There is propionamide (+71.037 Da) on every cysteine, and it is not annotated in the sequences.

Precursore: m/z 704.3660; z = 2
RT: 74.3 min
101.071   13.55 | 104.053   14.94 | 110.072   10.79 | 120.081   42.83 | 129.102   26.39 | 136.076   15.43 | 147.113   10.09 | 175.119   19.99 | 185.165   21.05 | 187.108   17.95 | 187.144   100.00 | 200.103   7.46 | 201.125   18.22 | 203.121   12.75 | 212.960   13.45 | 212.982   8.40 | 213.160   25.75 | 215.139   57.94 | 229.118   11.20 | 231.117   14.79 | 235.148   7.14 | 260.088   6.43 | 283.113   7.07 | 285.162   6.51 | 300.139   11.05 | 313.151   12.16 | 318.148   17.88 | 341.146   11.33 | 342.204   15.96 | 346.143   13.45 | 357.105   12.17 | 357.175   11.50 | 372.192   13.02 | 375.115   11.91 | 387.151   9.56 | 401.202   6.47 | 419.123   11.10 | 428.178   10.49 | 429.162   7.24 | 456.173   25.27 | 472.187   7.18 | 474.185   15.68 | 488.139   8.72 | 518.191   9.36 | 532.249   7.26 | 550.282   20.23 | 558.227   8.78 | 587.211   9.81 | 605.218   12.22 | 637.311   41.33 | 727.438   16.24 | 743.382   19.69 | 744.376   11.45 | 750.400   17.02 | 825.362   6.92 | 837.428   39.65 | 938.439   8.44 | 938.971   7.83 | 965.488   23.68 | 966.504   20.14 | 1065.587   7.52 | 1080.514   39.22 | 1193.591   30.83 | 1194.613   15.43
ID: TILDQSISPFMR (99%)
Calculated monoisotopic mass: 1406.7228 Da | Precursor mass error: -3.8 ppm | Intensity explained: 48% | Bonds covered: 8 of 11 | Observed mass: 1406.717 Da
Matched peaks:
187.144 → a2
215.139 → b2
120.081 → immonium F
637.311 → y5
837.428 → y7
1080.514 → y9
1193.591 → y10
965.488 → y8
550.282 → y4
175.119 → y1
201.125 → int. SI
750.400 → y6
342.204 → int. ILD
104.053 → immonium M
101.071 → immonium Q
357.175 → int. LDQ
229.118 → int. LD
532.249 → y9-NH3++

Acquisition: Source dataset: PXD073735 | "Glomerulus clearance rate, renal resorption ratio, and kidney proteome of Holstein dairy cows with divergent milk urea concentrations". The sample under study is from Bos taurus. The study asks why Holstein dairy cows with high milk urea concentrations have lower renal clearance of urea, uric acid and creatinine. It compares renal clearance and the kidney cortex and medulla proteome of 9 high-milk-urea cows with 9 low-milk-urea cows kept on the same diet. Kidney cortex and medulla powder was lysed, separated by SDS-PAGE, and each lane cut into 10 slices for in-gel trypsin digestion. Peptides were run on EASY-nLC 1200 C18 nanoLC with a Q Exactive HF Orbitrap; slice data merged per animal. Sample details: strain: German Holstein; material: kidney cortex and medulla; medium: total mixed ration, 15% crude protein. The enzyme used for digestion was trypsin. The mass spectrometer was Q Exactive HF.